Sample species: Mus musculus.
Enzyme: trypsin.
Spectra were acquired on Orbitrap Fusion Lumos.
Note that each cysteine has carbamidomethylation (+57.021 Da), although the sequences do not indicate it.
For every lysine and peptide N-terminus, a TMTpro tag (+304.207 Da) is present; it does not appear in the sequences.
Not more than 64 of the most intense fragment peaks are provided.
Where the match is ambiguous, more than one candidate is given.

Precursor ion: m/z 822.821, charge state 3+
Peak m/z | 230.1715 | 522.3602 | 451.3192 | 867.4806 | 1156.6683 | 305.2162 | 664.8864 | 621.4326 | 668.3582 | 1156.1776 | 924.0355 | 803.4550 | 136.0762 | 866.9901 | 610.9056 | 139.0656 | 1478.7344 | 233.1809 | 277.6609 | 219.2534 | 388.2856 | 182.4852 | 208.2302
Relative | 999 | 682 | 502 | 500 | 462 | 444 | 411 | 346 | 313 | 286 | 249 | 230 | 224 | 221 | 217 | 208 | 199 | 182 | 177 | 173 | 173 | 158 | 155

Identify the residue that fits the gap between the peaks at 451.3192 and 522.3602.
The gap comes to 71.0410. The residue that fits is alanine (A), residue mass 71.0371.

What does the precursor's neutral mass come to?
In daltons, 2465.441, from (m/z − 1.00728) × 3.

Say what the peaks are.
451.3192 y1+, 522.3602 y2+, 621.4326 y3+, 668.3582 b3+, 664.8864 b6++, 866.9901 b9++, 305.2162 intact tag

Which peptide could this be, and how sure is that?
FSELKDFEQLVAK
Assignment confidence: almost certain

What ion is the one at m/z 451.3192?
m/z 451.3192 is identified as y1+, representing the last residue (K), charge 1+.